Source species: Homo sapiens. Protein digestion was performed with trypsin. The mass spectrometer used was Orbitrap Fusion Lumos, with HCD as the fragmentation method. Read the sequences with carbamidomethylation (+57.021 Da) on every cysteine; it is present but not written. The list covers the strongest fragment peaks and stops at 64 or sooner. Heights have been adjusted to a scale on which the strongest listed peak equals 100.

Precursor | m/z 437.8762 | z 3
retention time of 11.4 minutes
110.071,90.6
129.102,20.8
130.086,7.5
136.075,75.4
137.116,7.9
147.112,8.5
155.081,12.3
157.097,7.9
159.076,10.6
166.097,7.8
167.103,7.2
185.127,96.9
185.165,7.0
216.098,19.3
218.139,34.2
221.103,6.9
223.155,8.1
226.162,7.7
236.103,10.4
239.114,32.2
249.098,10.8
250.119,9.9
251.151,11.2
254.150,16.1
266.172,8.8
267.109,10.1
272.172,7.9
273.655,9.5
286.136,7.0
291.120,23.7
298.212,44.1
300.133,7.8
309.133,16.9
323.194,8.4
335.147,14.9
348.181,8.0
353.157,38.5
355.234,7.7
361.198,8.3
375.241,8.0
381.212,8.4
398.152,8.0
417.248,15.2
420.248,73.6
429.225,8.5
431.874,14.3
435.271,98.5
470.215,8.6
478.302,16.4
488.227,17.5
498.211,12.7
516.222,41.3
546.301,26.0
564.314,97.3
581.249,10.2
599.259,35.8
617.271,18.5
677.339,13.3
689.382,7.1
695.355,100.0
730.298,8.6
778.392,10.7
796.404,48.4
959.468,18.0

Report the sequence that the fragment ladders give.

A neutral mass of 1310.607 Da follows from the precursor at m/z 437.8762 with charge 3+.

y fragments, read from the C-terminus, starting with one water and one proton (19.018):
y1 185.127: +166.109 = R(+10.01)
y2 298.212: +113.085 = L/I
y3 435.271: +137.059 = H
y4 564.314: +129.043 = E
y5 695.355: +131.041 = M
y6 796.404: +101.049 = T
y7 959.468: +163.064 = Y
Between the last y ion and the whole peptide (MH+): 352.15 = a stretch of undetermined residues

Start at 1.007 (a proton) and follow the b series from the N-terminus:
b2 239.114: +238.107 = maybe H + T; order not shown
b3 353.157: +114.043 = N
b4 516.222: +163.065 = Y
b5 617.271: +101.049 = T

Reading, N- to C-terminus: [238.107 Da]NYTMEHLR[Label:13C(6)15N(4)] (unresolved stretches are given as masses). L is written for L/I.

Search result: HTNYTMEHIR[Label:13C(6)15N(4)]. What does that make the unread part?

The gap of 238.107 is HT, calculated 238.107.
Whole peptide: calculated 1310.607 Da, measured 1310.607.

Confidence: high
Fragment assignments: y1 (185.127), y2 (298.212), y3 (435.271), y3²⁺ (218.139), y4 (564.314), y5 (695.355), y5²⁺ (348.181), y6 (796.404), y7 (959.468), b2 (239.114), b3 (353.157), b4 (516.222), b5 (617.271), y4-H2O (546.301), y4-H2O²⁺ (273.655), y5-H2O (677.339), y6-H2O (778.392), b2-H2O (221.103), b3-H2O (335.147), b4-H2O (498.211), b5-H2O (599.259), b5-H2O²⁺ (300.133), b6-H2O (730.298), a4 (488.227), parent-H2O³⁺ (431.874), int TN (216.098), int HI-CO (223.155), int EH-H2O (249.098), int HI (251.151), int EH (267.109), int MEH (398.152), imm. H (110.071), imm. Y (136.075)